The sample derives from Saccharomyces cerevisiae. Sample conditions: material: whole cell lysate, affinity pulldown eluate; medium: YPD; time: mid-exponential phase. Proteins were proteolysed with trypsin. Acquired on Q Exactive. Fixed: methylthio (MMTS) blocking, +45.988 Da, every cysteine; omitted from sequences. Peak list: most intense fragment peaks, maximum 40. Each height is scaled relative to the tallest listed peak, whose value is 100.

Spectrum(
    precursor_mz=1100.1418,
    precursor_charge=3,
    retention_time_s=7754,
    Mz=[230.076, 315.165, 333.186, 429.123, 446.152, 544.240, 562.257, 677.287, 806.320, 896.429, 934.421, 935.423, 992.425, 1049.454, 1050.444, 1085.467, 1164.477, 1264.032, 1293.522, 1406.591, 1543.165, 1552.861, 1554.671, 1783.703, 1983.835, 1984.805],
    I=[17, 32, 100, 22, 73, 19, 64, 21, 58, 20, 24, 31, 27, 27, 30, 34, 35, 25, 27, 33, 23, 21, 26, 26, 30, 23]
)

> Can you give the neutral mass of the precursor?
Subtract 1.00728 from the m/z and multiply the result by 3: 3297.404 Da.

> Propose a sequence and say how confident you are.
NVTNDDINNESVSIDDFLEDDKEDNDTGR
Reliability: 0.99
Also possible: n/a

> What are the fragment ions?
internal ND (230.076), b3 (315.165), y3 (333.186), internal TNDD (446.152), b5 (544.240), y5 (562.257), y6 (677.287), y7 (806.320), y8 (934.421), y17++ (992.425), y9 (1049.454), y19++ (1085.467), y10 (1164.477), y22++ (1264.032), y11 (1293.522), y12 (1406.591), y27++ (1543.165), y15 (1783.703), y17 (1983.835)